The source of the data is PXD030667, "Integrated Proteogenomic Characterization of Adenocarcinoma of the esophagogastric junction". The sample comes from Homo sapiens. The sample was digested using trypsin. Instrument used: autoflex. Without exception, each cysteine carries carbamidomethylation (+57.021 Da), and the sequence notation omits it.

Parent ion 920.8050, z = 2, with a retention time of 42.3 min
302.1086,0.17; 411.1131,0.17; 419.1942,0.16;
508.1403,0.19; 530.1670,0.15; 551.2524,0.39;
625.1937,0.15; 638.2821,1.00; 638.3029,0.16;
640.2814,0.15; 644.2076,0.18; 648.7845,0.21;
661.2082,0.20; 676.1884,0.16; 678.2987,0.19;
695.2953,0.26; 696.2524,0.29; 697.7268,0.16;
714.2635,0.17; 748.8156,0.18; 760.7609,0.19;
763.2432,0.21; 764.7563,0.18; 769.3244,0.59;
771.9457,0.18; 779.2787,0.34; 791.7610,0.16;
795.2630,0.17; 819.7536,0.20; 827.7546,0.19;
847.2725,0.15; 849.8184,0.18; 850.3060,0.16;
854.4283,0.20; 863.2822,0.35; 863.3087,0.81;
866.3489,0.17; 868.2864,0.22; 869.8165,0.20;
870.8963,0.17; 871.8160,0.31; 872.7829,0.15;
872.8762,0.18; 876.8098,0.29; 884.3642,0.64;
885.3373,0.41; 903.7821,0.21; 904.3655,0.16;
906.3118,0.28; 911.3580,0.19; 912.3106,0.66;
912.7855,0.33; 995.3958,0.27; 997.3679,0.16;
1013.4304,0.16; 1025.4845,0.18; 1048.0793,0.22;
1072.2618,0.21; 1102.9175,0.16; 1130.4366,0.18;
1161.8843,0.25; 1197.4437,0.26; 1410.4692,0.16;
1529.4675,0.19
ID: WEDDS[Phospho]DEDMSNFDR, 0.99
Modifications: phosphorylation on S5 | Theoretical neutral mass: 1839.5931 Da | Bonds covered: 7 of 13 | Organism: Homo sapiens | Measured neutral mass: 1839.595 Da | Specificity: one end was not made by the enzyme | Residues the ladder does not order: D4-E7, N11-R14
Identified fragments:
y4	551.2524
y5	638.2821
y6	769.3244
y7	884.3642
y11	1410.4692
y12^2+	763.2432
y13^2+	827.7546
b8	1072.2618
y3-H2O	419.1942
y7-H2O	866.3489
y8-H2O	995.3958
y10-H3PO4	1197.4437
y12-H3PO4^2+	714.2635
precursor-H3PO4^2+	871.8160